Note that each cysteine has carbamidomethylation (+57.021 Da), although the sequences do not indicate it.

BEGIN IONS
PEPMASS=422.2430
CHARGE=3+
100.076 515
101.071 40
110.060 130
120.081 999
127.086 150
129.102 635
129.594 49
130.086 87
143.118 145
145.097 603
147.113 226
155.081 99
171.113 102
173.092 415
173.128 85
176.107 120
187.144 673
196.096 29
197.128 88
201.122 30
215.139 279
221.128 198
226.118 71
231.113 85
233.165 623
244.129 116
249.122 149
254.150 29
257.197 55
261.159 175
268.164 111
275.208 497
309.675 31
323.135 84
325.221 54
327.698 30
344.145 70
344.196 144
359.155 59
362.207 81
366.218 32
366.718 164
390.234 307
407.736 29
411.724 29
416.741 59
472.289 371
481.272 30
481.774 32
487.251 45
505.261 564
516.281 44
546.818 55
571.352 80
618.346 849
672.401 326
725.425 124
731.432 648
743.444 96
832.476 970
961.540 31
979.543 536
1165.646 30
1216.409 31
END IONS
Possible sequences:
  ATLFTLIDDKK (confidence 99%)
Molecular formula: C58H97N13O18; Precursor error: -0.2 ppm; Intensity explained: 79%; Bonds covered: 9 of 10; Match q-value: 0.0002; Organism: Flavobacterium johnsoniae; Neutral mass: 1263.707 Da; Order taken from the database: A1-T2
Peak annotations: {"120.08": "imm. F", "129.10": "y1-H2O", "129.59": "y2-NH3^2+", "130.09": "y1-NH3", "145.10": "a2", "147.11": "y1", "155.08": "b2-H2O", "173.09": "b2", "187.14": "int. TL-CO", "197.13": "int. TL-H2O", "215.14": "int. TL", "221.13": "int. FT-CO", "231.11": "int. FT-H2O", "233.17": "int. LF-CO", "244.13": "y4-H2O^2+", "249.12": "int. FT", "257.20": "y2-H2O", "261.16": "int. LF", "268.16": "b3-H2O", "275.21": "y2", "309.68": "y5^2+", "344.15": "int. IDD", "344.20": "int. TLF-H2O", "359.16": "int. DDK", "362.21": "int. TLF", "366.22": "y6^2+", "390.23": "y3", "407.74": "y7-H2O^2+", "416.74": "y7^2+", "481.27": "y8-H2O^2+", "481.77": "y8-H2O^2+ iso1", "487.25": "y4-H2O", "505.26": "y4", "516.28": "b5-H2O", "546.82": "y9^2+", "618.35": "y5", "731.43": "y6", "832.48": "y7", "961.54": "y8-H2O", "979.54": "y8"}

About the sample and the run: Source species: Flavobacterium johnsoniae. Digestion of the proteins employed trypsin. Instrument used: Q Exactive Plus. Charge deconvolution was applied to those fragments whose charge was readable.